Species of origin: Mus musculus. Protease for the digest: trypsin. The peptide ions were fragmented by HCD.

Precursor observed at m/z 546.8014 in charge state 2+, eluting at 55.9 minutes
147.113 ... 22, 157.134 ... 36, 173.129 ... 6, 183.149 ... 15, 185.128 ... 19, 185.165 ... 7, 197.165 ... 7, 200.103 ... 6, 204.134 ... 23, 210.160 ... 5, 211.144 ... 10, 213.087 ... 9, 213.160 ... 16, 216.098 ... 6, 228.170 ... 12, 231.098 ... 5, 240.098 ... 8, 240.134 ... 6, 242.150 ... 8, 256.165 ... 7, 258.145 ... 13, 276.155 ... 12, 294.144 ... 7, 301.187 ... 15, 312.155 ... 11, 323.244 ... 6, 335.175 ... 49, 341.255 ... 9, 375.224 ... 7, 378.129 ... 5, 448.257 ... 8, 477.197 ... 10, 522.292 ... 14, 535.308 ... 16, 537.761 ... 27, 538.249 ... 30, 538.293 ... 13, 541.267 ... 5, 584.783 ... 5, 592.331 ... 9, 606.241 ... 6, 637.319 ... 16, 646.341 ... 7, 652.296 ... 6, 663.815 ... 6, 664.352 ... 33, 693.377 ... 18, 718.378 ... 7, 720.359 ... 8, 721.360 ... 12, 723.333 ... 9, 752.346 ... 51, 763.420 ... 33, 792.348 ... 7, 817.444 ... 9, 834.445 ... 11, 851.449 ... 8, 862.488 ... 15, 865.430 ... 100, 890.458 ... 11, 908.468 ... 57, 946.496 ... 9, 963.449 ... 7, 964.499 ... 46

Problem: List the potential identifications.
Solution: KVIN[Deamidated]DFVEK (confidence 99%)

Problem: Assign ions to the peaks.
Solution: 147.113 -> y1, 210.160 -> b2-H2O, 211.144 -> b2-NH3, 228.170 -> b2, 258.145 -> y2-H2O, 276.155 -> y2, 323.244 -> b3-H2O, 341.255 -> b3, 375.224 -> y3, 378.129 -> internal-N[Deamidated]DF, 477.197 -> internal-N[Deamidated]DFV, 522.292 -> y4, 538.293 -> prec-NH3(2+), 637.319 -> y5, 718.378 -> b6, 752.346 -> y6, 817.444 -> b7, 865.430 -> y7, 946.496 -> b8, 964.499 -> y8

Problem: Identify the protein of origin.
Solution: Alpha-1-antitrypsin 1-1 (Serpina1a, P07758), residues 173 to 181; it is shared, with other genes numbering 4.

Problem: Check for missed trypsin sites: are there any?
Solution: The chain stayed uncut after K1, which makes 1.

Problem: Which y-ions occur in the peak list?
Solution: y1, y2, y3, y4, y5, y6, y7 and y8.

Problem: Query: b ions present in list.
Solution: b2, b3, b6, b7 and b8.